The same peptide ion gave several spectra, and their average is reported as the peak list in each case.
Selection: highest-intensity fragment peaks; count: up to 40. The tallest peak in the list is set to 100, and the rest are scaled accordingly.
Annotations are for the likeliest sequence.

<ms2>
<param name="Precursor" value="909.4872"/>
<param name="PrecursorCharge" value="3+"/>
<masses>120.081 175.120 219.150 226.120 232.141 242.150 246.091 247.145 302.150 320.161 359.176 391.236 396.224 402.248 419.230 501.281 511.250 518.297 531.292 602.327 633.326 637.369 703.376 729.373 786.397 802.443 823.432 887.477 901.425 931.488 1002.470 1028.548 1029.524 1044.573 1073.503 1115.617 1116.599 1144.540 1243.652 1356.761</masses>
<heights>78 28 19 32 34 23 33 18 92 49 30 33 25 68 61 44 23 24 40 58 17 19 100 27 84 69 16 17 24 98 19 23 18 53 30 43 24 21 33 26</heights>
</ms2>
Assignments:
ion	m/z
y1	175.12
y2	232.14
y4	402.25
y5	531.29
y6	602.33
y7	703.38
y8	802.44
y9	931.49
y10	1044.57
y11	1115.62
y13	1356.76
internal FV-CO	219.15
internal PQ	226.12
internal IQ	242.15
internal FV	247.15
internal ATF-H2O	302.15
internal ATF	320.16
internal PQGI	396.22
internal ATFV	419.23
internal PQGIIQ	637.37
imm. F	120.08
Rank 1: ADRATFVVDPQGIIQAIEVTAEGIGR (very likely)
Modified residues: none; Theoretical neutral mass: 2725.4399 Da; Intensity explained: 66%; Backbone bonds with an ion: 11 of 25; Protein match: Alkyl hydroperoxide reductase C (ahpC, P0AE08); Taxon: Escherichia coli

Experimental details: Organism(s): Escherichia coli. Fragmentation technique: HCD.